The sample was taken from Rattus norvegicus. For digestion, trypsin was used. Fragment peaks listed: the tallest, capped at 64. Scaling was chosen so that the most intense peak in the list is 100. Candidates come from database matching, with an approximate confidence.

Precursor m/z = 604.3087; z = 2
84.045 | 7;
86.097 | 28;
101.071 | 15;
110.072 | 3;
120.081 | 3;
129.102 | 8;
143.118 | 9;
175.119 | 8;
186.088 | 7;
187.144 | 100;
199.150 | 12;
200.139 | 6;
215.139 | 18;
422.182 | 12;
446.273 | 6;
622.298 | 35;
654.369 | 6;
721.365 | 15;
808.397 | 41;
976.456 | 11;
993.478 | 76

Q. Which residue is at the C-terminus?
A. Residue: arginine (R).

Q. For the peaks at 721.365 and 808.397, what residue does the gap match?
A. A difference of 87.032 is observed; it matches serine (S), residue mass 87.032.

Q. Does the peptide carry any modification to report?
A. Yes, this peptide has carbamidomethylation on C10.

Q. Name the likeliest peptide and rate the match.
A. {"TIGQSVSISC[+57.0215]R": "99%"}

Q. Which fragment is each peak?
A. immonium Q-NH3 (84.045), immonium L/I (86.097), immonium Q (101.071), y1 (175.119), int GQ (186.088), a2 (187.144), b2 (215.139), y3 (422.182), y5 (622.298), y6 (721.365), y7 (808.397), y9-NH3 (976.456), y9 (993.478)